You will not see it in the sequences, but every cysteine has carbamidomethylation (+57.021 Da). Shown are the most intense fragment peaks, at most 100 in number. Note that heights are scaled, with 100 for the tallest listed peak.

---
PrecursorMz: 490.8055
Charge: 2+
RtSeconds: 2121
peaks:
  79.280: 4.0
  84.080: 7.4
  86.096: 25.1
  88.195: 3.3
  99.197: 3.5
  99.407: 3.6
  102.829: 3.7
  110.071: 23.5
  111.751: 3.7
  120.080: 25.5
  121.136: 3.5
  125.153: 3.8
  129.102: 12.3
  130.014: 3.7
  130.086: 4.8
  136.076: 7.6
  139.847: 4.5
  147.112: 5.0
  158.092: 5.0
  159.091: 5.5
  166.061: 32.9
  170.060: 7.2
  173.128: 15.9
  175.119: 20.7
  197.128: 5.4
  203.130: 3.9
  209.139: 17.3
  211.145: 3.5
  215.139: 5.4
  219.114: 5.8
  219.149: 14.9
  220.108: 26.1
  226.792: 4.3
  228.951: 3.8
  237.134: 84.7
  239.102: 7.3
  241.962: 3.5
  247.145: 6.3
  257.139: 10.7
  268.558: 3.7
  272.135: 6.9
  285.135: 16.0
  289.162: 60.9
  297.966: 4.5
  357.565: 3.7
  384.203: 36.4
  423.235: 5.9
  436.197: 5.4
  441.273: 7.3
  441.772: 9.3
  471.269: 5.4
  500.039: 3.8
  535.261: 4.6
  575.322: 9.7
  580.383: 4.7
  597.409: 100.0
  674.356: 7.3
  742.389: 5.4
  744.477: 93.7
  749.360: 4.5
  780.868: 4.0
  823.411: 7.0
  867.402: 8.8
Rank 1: VHFPLVLR - 0.50; VHFPIVLR - 0.50
The sequence fits with Ile and with Leu.
Observed mass: 979.596 Da
Marked peaks for the first candidate:
immonium L/I: 86.10
immonium H: 110.07
immonium F: 120.08
y1-NH3: 158.09
y1: 175.12
a2: 209.14
PL internal: 211.15
b2: 237.13
HF-CO internal: 257.14
HF internal: 285.14
b3: 384.20
y7^2+: 441.27
y5-NH3: 580.38
y5: 597.41
y6: 744.48

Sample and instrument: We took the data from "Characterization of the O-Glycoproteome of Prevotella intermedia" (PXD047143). The material is from Prevotella intermedia ATCC 25611 = DSM 20706. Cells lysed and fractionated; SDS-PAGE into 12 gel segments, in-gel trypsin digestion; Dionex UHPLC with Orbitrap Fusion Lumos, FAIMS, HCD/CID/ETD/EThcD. Sample conditions: strain: ATCC 25611. The digestion used trypsin. MS used: Orbitrap Fusion Lumos.